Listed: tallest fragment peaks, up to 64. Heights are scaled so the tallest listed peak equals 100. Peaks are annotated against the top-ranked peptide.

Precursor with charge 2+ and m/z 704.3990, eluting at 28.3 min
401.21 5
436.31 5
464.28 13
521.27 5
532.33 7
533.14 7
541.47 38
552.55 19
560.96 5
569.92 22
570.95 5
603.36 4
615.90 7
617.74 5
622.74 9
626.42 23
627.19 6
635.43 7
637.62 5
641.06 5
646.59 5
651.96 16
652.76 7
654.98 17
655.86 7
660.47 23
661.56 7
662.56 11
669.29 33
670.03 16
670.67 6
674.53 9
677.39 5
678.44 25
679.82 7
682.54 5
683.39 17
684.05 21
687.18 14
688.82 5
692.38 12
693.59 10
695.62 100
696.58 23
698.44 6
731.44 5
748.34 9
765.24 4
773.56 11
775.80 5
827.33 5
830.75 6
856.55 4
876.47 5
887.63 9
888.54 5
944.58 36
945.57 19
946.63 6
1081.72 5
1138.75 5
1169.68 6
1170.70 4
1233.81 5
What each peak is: y3 +LLR 401.21, y4 +M 532.33, y5 +A 603.36, y6 +G 660.47, y7 +L 773.56, y8 +N 887.63, y9 +G 944.58, y10 +H 1081.72, y10++ 541.47, y11 +G 1138.75, y11++ 569.92, y12++ +L 626.42, y13++ +G 654.98, b5 464.28, b6 +G 521.27, b7 +N 635.43, b8 +L 748.34, b10 +GA 876.47, b13 +MLL 1233.81, b8-NH3 731.44, a5 436.31, prec-H2O++ 695.62, y6 isotope 661.56, y8 isotope 888.54, y9 isotope 945.57
Best candidate: VGLGHGNLGAMLLR (prob. 0.99)
Mods: none; Calculated mass: 1406.7816 Da; Explained intensity: 51%; Cleavages seen: 12 of 13; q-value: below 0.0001; Protein: GGGtGRT protein (B2M23_11425, A0AAC9W3C5); Protein positions: 100-113; Species: Eubacterium limosum; Observed mass: 1406.783 Da

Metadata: The sample comes from Eubacterium limosum. Experimental condition: strain: ATCC 8486; material: cells; medium: defined medium with 50 mM proline betaine; treatment: growth substrate proline betaine. The digestion used trypsin. What were the spectra measured on? Orbitrap Fusion. Fragment masses are of low resolution, good to about 0.5 m/z.